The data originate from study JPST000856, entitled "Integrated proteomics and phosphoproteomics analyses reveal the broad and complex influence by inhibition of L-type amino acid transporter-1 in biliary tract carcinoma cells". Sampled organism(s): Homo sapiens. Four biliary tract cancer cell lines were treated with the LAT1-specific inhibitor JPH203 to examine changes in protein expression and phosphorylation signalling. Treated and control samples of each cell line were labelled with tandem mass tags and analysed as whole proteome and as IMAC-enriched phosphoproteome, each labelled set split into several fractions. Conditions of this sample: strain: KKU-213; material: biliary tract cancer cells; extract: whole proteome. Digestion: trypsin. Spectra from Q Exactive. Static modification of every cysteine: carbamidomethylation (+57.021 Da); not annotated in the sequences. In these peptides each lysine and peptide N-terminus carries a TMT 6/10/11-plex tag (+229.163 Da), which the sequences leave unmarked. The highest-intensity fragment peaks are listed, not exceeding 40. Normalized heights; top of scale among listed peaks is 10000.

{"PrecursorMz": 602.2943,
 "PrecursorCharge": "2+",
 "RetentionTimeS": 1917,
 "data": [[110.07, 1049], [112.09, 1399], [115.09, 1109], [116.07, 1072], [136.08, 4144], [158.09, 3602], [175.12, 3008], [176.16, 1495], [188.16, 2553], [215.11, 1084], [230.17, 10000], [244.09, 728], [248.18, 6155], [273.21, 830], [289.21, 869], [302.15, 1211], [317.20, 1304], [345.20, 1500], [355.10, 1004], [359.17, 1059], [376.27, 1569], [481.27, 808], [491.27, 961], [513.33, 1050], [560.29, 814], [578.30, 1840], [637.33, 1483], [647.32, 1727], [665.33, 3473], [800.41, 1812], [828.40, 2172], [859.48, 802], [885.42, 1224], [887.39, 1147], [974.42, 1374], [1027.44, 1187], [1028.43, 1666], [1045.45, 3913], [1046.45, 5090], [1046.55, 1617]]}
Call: SSSSSYGSGR (prob. 99%)
Modifications: only the fixed ones | Molecular formula: C45[13C]4H79N14[15N]O20 | Calculated mass: 1202.5730 Da | Precursor error: +0.8 ppm | Measured neutral mass: 1202.574 Da | Specificity: one end was not made by the enzyme | Residues the ladder does not order: S8-G9
Fragment annotation:
  175.12 y1
  887.39 y9
  317.20 b1
  491.27 b3
  578.30 b4
  665.33 b5
  828.40 b6
  885.42 b7
  158.09 y1-17
  215.11 y2-17
  302.15 y3-17
  359.17 y4-17
  560.29 b4-18
  647.32 b5-18
  289.21 a1
  637.33 a5
  112.09 imm(R-17)
  136.08 imm(Y)
  230.17 tag ion